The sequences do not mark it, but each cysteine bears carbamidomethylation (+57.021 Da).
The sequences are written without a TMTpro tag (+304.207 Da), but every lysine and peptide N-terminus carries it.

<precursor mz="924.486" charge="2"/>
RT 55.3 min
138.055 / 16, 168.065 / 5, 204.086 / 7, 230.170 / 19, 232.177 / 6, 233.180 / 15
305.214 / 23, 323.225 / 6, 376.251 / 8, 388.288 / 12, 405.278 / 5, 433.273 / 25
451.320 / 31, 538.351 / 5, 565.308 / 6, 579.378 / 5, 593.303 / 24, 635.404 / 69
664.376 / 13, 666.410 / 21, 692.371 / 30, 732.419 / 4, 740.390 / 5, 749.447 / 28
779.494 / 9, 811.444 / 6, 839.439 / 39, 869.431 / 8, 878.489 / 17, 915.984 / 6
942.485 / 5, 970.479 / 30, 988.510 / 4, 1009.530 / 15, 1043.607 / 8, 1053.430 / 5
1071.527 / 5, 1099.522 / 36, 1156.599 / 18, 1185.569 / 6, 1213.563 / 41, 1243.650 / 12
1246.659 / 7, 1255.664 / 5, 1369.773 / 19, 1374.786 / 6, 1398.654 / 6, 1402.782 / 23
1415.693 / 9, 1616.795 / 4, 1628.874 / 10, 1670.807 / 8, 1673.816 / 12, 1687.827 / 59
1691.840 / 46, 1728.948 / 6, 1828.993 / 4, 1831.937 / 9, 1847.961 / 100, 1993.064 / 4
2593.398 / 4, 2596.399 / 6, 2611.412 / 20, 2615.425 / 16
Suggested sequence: QCVFMENPSK, 99%
PTMs: only the fixed ones
Molecular formula: C68[13C]14H132N16[15N]4O23S2
Explained intensity: 57%
Backbone bonds with an ion: 9 of 9
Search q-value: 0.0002
Protein: C2 calcium-dependent domain containing 5 (C2cd5, A0ABK0LND7)
Position in protein: 1059-1068
Species: Rattus norvegicus
Measured neutral mass: 1846.957 Da
Residues whose order the peaks leave open: none
Peak assignments:
- 305.214: tag ion
- 405.278: a1
- 433.273: b1
- 451.320: y1
- 538.351: y2
- 565.308: a2
- 593.303: b2
- 635.404: y3
- 664.376: a3
- 692.371: b3
- 732.419: y4-17
- 749.447: y4
- 811.444: a4
- 839.439: b4
- 878.489: y5
- 942.485: a5
- 970.479: b5
- 1009.530: y6
- 1071.527: a6
- 1099.522: b6
- 1156.599: y7
- 1185.569: a7
- 1213.563: b7
- 1255.664: y8
- 1415.693: y9
- 1847.961: prec

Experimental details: Organism of origin: Rattus norvegicus. Digestion enzyme: trypsin. The experiment used Q Exactive HF as its mass spectrometer.